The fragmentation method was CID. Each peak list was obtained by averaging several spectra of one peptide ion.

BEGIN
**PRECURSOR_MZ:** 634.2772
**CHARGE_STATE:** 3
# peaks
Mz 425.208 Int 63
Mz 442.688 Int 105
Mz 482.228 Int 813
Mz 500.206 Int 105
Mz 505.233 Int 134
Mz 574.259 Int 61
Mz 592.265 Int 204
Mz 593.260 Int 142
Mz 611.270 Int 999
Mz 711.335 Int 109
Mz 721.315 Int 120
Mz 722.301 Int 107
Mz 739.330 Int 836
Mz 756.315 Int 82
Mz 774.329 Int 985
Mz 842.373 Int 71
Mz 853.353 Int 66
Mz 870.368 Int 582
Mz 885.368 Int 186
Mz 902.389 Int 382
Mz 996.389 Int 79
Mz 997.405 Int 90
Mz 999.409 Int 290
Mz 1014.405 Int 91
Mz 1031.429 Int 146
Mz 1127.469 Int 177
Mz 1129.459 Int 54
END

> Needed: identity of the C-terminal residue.
R, arginine.

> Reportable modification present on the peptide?
No.

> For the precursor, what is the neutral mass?
In daltons, 1899.810, from (m/z − 1.00728) × 3.

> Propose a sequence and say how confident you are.
1. KFNDSFMEQYEGYSR (confidence 0.99)

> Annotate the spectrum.
425.208 y3 | 482.228 y4 | 611.270 y5 | 774.329 y6 | 902.389 y7 | 1031.429 y8 | 505.233 b4 | 592.265 b5 | 739.330 b6 | 870.368 b7 | 999.409 b8 | 500.206 b8 2+ | 1127.469 b9 | 593.260 y5-H2O | 885.368 y7-NH3 | 442.688 y7-H2O 2+ | 1014.405 y8-NH3 | 574.259 b5-H2O | 721.315 b6-H2O | 722.301 b6-NH3 | 711.335 a6 | 842.373 a7